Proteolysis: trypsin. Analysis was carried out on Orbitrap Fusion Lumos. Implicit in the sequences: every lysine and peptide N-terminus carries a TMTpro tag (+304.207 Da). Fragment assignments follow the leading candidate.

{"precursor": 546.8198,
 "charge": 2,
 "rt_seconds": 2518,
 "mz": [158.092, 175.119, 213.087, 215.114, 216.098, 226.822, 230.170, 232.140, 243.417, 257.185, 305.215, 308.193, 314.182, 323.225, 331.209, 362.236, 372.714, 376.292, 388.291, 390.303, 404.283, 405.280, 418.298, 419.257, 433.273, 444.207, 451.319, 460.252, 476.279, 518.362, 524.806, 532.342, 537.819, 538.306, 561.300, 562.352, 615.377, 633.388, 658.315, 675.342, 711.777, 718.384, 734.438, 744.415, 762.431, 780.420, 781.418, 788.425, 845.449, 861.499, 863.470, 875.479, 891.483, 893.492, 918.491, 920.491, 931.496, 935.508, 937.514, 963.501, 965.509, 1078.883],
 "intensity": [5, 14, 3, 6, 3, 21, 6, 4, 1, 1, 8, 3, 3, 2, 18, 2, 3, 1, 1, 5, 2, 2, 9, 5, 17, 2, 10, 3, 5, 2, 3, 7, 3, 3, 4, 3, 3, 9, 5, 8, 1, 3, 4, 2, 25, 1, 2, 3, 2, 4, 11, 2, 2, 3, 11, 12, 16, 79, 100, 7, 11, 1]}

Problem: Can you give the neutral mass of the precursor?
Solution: 1091.625 Da [(m/z − 1.00728) × 2].

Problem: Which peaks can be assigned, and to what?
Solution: 175.12: y1; 232.14: y2; 331.21: y3; 460.25: y4; 561.30: y5; 675.34: y6; 418.30: b1; 532.34: b2; 633.39: b3; 762.43: b4; 861.50: b5; 158.09: y1-17; 215.11: y2-17; 314.18: y3-17; 658.32: y6-17; 615.38: b3-18; 744.42: b4-18; 390.30: a1; 734.44: a4; 537.82: parent-18(2+); 538.31: parent-17(2+); 444.21: int. NTEV; 305.22: whole tag

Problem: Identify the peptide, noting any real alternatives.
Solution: LNTEVGR (99%)

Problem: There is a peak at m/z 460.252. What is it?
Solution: At m/z 460.252: y4, corresponding to the last 4 residues (EVGR), charge 1+.

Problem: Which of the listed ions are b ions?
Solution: b1, b2, b3, b4 and b5.

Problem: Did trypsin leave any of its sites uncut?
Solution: It has none.

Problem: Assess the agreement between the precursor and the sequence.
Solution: m/z (calc) = 546.8203; error = -0.8 ppm.